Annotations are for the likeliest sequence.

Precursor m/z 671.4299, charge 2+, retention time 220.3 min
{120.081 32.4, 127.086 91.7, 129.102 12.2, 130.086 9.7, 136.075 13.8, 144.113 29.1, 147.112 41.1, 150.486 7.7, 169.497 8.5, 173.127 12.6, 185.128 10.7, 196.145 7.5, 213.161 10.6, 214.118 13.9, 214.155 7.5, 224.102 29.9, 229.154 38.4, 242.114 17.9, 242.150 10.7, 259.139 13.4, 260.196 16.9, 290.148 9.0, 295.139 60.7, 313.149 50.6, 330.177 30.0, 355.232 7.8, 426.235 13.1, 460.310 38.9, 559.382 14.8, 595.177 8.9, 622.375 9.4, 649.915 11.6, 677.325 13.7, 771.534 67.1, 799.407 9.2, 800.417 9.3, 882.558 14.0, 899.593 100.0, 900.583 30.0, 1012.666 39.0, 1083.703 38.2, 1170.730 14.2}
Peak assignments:
- y1 +K, 147.112
- y2 +L, 260.196
- y4 +SI, 460.310
- y5 +V, 559.382
- y7 +VL, 771.534
- y8 +Q, 899.593
- y9 +L, 1012.666
- y10 +A, 1083.703
- y11 +S, 1170.730
- b2 +(carb)-KS, 259.139
- b3 +A, 330.177
- y1-18, 129.102
- y1-17, 130.086
- b2-17, 242.114
- b3-17, 313.149
- b4-17, 426.235
- a1, 144.113
- int. AL, 185.128
- int. VL, 213.161
- int. LQ-28, 214.155
- int. LQ, 242.150
Possible peptides:
- (carb)-KSALQVLVSILK	firm, 99%
Modifications: carbamylation on the N-terminus
Elemental formula: C61H112N16O17
Theoretical neutral mass: 1340.8391 Da
Bond coverage: 9 of 11
Neutral mass: 1340.845 Da
Order not shown by the fragments: V6-L7, S9-I10

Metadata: The sample comes from Homo sapiens. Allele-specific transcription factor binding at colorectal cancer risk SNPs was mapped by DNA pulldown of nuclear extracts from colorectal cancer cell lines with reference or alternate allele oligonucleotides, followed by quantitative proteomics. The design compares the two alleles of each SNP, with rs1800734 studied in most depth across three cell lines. Experimental condition: strain: LoVo. The digest was prepared with trypsin. Which fragmentation method? HCD.